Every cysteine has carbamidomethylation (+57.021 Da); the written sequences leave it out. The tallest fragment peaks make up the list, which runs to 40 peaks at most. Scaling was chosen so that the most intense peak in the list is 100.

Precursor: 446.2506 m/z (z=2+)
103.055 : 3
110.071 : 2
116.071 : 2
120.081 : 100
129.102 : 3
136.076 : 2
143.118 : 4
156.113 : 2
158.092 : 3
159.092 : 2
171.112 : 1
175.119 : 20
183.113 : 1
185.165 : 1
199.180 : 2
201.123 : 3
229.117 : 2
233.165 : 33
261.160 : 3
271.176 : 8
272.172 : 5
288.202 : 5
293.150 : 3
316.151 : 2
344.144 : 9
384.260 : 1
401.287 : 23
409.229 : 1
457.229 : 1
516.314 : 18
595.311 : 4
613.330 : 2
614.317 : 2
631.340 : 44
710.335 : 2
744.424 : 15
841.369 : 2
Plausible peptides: {"FLDDILR": 0.99}
Mods: none
Calculated monoisotopic mass: 890.4862 Da
Mass error: +0.5 ppm
Backbone bonds with an ion: 6 of 6
Observed mass: 890.487 Da
Identified fragments:
ion	m/z
y1	175.119
y2	288.202
y3	401.287
y4	516.314
y5	631.340
y6	744.424
b2	261.160
y1-NH3	158.092
y2-NH3	271.176
y3-NH3	384.260
y5-H2O	613.330
y5-NH3	614.317
a2	233.165
internal-LD-CO	201.123
internal-LD	229.117
internal-LDD	344.144
internal-LDDI	457.229
imm. F	120.081

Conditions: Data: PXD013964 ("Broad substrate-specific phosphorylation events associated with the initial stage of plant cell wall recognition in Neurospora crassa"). Species sampled: Neurospora crassa. Recorded for this sample: strain: FGSC 2489; genotype: wild type; medium: Vogel's salts, pre-grown on 2% sucrose; treatment: glucomannodextrins; dose: 2 mM; time: 2 minute. Enzyme used for proteolysis: trypsin. For these measurements the instrument was Q Exactive.